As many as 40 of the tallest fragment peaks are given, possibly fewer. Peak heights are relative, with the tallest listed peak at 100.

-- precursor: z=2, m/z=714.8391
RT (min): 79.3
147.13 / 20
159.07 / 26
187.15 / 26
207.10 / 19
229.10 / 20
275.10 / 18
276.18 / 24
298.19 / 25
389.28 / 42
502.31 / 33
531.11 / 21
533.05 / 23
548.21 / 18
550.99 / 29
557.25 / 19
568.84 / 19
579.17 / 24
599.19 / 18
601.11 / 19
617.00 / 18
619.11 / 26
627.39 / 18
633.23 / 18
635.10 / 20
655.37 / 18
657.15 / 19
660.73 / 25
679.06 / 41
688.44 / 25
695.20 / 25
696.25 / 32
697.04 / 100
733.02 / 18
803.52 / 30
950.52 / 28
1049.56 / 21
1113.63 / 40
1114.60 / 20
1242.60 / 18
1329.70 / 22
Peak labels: y1 +K 147.13, y2 +E 276.18, y3 +L 389.28, y4 +I 502.31, y5 +W 688.44, y6 +D 803.52, y7 +M(ox) 950.52, y8 +Y 1113.63, y8^2+ 557.25, y9 +E 1242.60, y10 +S 1329.70, b2 +VS 187.15, b3-H2O 298.19, y8 isotope 1114.60
Candidate peptides:
1) VSEYM(ox)DWILEK 99%
Mods: oxidation on M5
Calculated monoisotopic mass: 1427.6643 Da
Error: -0.4 ppm
Matched intensity: 36%
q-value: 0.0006
Residues the ladder does not order: none

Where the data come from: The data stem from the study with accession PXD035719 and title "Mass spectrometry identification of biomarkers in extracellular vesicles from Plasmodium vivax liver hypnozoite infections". Conditions of this sample: material: plasma extracellular vesicles. The sample was digested using trypsin. How were the spectra acquired? On Orbitrap Fusion Lumos, using HCD. Expect fragment mass errors of up to 0.5 m/z.